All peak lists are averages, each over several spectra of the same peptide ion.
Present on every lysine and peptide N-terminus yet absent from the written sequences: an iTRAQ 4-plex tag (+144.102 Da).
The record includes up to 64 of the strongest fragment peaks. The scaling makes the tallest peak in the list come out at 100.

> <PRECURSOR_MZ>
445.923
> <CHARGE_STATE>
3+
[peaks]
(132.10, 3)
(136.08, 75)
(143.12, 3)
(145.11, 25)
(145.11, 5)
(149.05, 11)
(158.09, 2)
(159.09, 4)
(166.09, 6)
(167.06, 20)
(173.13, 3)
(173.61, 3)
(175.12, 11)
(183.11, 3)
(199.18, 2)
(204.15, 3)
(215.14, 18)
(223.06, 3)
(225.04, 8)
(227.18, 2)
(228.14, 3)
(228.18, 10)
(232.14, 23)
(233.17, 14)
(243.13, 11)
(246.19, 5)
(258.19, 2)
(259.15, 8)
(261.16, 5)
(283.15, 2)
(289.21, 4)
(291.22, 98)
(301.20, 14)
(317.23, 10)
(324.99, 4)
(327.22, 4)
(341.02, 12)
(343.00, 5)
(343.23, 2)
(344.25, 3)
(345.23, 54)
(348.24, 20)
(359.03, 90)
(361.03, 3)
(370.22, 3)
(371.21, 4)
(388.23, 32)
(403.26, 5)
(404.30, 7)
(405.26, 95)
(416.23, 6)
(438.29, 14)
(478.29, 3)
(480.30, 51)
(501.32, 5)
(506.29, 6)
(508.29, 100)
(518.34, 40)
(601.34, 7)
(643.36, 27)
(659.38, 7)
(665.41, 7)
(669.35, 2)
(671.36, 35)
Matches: {"SLYYFLNK": "99%"}
PTMs: only the fixed ones
Cleavages seen: 7 of 7
Order not fixed by the main ion series: none
Annotated peaks:
imm(Y): 136.08
intact tag: 145.11
a_1: 204.15
int LN: 228.14
b_1: 232.14
int FL-CO: 233.17
int FL: 261.16
y_1: 291.22
a_2: 317.23
b_2-H2O: 327.22
b_2: 345.23
y_2-NH3: 388.23
y_2: 405.26
a_3: 480.30
y_3-NH3: 501.32
b_3: 508.29
y_3: 518.34
a_4: 643.36
y_4: 665.41
b_4: 671.36

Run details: This one is from Plasmodium falciparum. Fragmentation was carried out by HCD.